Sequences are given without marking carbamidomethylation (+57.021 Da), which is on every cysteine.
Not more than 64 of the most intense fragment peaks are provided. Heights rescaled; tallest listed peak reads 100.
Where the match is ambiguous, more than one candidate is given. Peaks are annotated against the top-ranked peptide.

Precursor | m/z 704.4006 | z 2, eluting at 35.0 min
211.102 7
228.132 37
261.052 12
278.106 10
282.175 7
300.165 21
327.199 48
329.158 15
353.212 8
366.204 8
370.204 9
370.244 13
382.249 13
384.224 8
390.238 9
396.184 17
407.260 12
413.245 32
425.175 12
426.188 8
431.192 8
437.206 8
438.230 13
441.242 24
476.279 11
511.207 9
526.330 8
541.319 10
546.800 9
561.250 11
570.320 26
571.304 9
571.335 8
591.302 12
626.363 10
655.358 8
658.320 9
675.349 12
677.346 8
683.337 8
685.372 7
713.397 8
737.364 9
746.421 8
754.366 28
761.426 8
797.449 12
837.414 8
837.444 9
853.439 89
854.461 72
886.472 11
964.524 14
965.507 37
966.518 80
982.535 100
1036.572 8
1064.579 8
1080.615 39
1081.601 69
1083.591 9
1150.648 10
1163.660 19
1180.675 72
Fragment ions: 407.26: y3, 570.32: y4, 797.45: y6, 854.46: y7, 982.54: y8, 1081.60: y9, 1180.68: y10, 228.13: b2, 327.20: b3, 390.24: y3-17, 837.44: y7-17, 965.51: y8-17, 1064.58: y9-17, 1163.66: y10-17, 211.10: b2-17, 425.18: int NYF
Sequences that fit:
1. VQVVQGLNYFIK 99%
Modifications: none
Monoisotopic mass: 1406.7922 Da

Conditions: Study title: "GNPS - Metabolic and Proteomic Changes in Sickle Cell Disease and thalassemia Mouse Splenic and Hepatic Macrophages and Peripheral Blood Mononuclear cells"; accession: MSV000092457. The specimen is from Mus musculus. Sample conditions: material: spleen macrophages; health: beta-thalassemia; genotype: Hbbth3/+ (heterozygous beta1/beta2 globin deletion). The proteins underwent trypsin digestion. Instrument of acquisition: timsTOF Pro 2.